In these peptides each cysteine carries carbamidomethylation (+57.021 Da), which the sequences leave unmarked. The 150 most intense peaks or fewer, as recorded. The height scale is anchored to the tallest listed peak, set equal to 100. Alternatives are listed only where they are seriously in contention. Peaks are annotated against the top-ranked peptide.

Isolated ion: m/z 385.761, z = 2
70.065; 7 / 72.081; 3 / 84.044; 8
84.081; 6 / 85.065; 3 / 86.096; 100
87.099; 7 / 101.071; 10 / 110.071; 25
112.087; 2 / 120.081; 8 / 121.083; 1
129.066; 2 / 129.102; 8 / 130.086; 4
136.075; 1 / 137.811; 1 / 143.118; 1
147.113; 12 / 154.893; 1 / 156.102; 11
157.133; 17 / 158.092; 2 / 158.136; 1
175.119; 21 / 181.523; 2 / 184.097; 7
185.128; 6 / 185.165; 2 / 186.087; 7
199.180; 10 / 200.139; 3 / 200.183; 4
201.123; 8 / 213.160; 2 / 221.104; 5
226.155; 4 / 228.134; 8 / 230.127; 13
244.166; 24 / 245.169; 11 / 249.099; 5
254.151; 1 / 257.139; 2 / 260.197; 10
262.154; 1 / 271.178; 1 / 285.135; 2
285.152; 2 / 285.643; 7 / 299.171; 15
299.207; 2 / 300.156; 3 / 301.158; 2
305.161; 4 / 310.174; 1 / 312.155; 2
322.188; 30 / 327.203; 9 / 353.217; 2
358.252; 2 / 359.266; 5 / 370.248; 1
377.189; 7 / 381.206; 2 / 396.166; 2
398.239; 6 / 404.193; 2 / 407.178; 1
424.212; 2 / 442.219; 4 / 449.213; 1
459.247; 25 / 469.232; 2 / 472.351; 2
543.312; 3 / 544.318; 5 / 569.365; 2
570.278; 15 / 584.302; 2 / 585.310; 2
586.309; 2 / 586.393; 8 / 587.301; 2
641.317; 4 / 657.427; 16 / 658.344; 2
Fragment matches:
| m/z | ion |
|---|---|
| 72.081 | immonium V |
| 84.081 | immonium K-NH3 |
| 86.096 | immonium L/I |
| 87.099 | immonium L/I M+1 |
| 129.102 | y1-H2O |
| 130.086 | y1-NH3 |
| 147.113 | y1 |
| 157.133 | a2 |
| 158.136 | a2 M+1 |
| 185.128 | b2 |
| 260.197 | y2 |
| 271.178 | a3 |
| 299.171 | b3 |
| 327.203 | internal NLV |
| 359.266 | y3 |
| 398.239 | internal ANLV |
| 472.351 | y4 |
| 569.365 | y5-NH3 |
| 586.393 | y5 |
| 657.427 | y6 |
Match: LANLVLK
Confidence: almost certain
Close rivals: none
Elemental formula: C36H67N9O9
Intensity explained: 39%
Cleavages seen: 6 of 6
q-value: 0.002
Source protein: CERLI1-like PH domain-containing protein (TGME49_315160, A0A125YS78)
Protein's organism: Toxoplasma gondii
Measured neutral mass: 769.507 Da
Stretches of unproven order: none

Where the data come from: Species sampled: Toxoplasma gondii ME49. Recorded for this sample: strain: ME49; extract: in-gel tryptic digest. The protein sample was treated with trypsin for digestion. Spectra were acquired on Orbitrap Eclipse.